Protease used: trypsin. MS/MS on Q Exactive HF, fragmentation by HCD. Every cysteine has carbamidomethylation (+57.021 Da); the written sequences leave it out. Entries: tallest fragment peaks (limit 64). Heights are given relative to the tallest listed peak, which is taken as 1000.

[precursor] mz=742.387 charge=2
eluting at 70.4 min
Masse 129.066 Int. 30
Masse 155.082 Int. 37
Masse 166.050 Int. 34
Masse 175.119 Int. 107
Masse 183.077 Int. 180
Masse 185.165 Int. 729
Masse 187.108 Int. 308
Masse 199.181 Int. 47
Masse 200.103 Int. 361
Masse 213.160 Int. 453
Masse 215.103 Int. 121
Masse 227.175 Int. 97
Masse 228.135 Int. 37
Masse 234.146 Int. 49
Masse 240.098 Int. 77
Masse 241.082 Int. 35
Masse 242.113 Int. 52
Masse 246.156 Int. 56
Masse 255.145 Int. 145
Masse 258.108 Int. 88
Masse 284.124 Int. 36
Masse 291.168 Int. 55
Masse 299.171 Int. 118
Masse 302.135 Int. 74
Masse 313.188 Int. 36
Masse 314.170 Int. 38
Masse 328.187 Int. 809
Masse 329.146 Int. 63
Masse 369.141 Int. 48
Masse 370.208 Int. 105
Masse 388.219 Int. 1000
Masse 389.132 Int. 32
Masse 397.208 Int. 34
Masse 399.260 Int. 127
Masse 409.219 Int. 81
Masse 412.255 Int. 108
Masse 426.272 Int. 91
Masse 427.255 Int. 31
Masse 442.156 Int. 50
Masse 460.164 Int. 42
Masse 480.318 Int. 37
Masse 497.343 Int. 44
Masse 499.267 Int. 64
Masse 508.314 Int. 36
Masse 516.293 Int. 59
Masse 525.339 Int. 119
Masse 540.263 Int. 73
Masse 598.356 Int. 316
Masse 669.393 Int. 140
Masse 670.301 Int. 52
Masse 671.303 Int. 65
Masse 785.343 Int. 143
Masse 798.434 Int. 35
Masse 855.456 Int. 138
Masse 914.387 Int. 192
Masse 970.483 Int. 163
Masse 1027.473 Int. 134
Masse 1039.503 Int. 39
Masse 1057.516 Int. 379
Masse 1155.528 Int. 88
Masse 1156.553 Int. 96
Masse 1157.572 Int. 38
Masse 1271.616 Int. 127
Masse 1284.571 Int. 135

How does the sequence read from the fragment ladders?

The precursor m/z of 742.387 at charge 2+ translates to a neutral mass of 1482.759 Da.

y series, read from the C-terminus, starting from water plus a proton (19.018):
y2 234.146: +215.128 = a gap that may be K + S (this step gives no order)
y3 291.168: +57.022 = G
y4 388.219: +97.051 = P
y6 598.356: +210.137 = a gap that may be L/I + P (this step gives no order)
y7 669.393: +71.037 = A
y8 798.434: +129.041 = E
y9 855.456: +57.022 = G
y10 970.483: +115.027 = possibly D
y11 1057.516: +87.033 = S
y13 1271.616: +214.100 = a gap that may be D + V (this step gives no order)
Gap from the last y ion to MH+: 212.15 = a gap that may be L/I + V (this step gives no order)

b series, reading in from the N-terminus, initial value a proton (1.007):
b2 213.160: +212.153 = a gap that may be L/I + V (this step gives no order)
b3 328.187: +115.027 = D
b4 427.255: +99.068 = V

What the steps support is [212.153 Da]DVS[115.027 Da]GEA[210.137 Da]PG[215.128 Da]; they leave the rest open.

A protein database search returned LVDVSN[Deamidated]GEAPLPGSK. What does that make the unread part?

- LV: calculated 212.152, observed 212.153
- N[Deamidated]: calculated 115.027, observed 115.027
- PL: calculated 210.137, observed 210.137
- SK: calculated 215.127, observed 215.128
Total: 1482.757 Da calculated, 1482.759 Da from the precursor.

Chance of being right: 0.99
Peaks accounted for:
int. PG 155.082
a2 185.165
int. VS 187.108
b2 213.160
int. VD 215.103
y2 234.146
int. GEA-18 240.098
int. PGS 242.113
int. GEA 258.108
int. DVS-18 284.124
y3 291.168
int. DVS 302.135
int. VDV 314.170
b3 328.187
y4-18 370.208
y4 388.219
int. SN[Deamidated]GE 389.132
a4 399.260
b4 427.255
y6 598.356
y7 669.393
y8 798.434
y9 855.456
y10 970.483
y11-18 1039.503
y11 1057.516
y13 1271.616